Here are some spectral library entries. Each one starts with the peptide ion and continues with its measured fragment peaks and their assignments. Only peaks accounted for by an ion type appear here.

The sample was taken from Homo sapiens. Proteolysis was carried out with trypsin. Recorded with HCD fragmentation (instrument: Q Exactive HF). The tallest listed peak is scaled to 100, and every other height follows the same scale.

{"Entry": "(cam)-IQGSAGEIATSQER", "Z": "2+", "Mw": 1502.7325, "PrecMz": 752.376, "mass_to_charge": [101.071, 143.118, 175.119, 271.175, 299.172, 356.193, 425.214, 443.223, 496.252, 519.250, 620.297, 658.311, 691.337, 700.323, 804.418, 933.464, 990.481, 1061.516, 1148.556, 1187.544, 1205.575, 1316.602, 1333.625], "abundance": [4, 100, 8, 4, 25, 11, 4, 5, 3, 5, 6, 3, 15, 4, 12, 5, 18, 8, 7, 3, 37, 3, 4], "label": ["immonium Q", "a1", "y1", "a2", "b2", "b3", "b4-H2O", "b4", "b5-H2O", "y4", "y5", "y13-H2O++", "y6", "b7", "y7", "y8", "y9", "y10", "y11", "y12-H2O", "y12", "y13-NH3", "y13"]}
Confidence: highly likely, 85%